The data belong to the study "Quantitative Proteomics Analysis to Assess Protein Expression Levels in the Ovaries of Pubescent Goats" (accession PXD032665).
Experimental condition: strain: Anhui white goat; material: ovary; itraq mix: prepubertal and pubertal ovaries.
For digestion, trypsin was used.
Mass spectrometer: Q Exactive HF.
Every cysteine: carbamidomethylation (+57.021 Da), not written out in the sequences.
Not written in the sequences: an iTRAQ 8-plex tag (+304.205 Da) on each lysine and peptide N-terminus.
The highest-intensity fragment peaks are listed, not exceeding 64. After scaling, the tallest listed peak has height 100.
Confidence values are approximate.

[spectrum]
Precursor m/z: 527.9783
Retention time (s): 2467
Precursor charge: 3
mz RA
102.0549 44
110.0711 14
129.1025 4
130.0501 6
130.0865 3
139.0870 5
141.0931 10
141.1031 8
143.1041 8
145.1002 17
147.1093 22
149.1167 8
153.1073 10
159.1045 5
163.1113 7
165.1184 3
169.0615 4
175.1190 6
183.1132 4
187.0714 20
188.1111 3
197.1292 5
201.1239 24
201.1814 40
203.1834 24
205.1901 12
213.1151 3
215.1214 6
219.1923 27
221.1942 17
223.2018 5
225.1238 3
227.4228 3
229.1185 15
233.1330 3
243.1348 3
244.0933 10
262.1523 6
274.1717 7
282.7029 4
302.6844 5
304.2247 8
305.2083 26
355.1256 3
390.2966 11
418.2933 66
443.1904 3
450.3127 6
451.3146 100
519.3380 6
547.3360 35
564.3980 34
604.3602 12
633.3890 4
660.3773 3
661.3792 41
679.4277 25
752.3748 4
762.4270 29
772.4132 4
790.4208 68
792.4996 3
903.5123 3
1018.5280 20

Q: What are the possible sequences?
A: LEGGELDLK (very high)

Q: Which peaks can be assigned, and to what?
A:
ion	m/z
immonium E	102.0549
internal-EG-H2O	169.0615
internal-EG	187.0714
internal-LD-CO	201.1239
internal-EL-H2O	225.1238
internal-LD	229.1185
internal-EL	243.1348
internal-EGG	244.0933
y2++	282.7029
cleaved tag	305.2083
a1	390.2966
b1	418.2933
y1	451.3146
a2	519.3380
b2	547.3360
y2	564.3980
b3	604.3602
b4	661.3792
y3	679.4277
a5	762.4270
b5-H2O	772.4132
b5	790.4208
y4	792.4996
b6	903.5123
b7	1018.5280

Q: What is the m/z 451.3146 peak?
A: The ion y1 gives the peak at m/z 451.3146; it corresponds to the last residue (K), charge 1+.

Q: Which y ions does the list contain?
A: y1, y2, y3 and y4.

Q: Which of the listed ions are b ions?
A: b1, b2, b3, b4, b5, b6 and b7.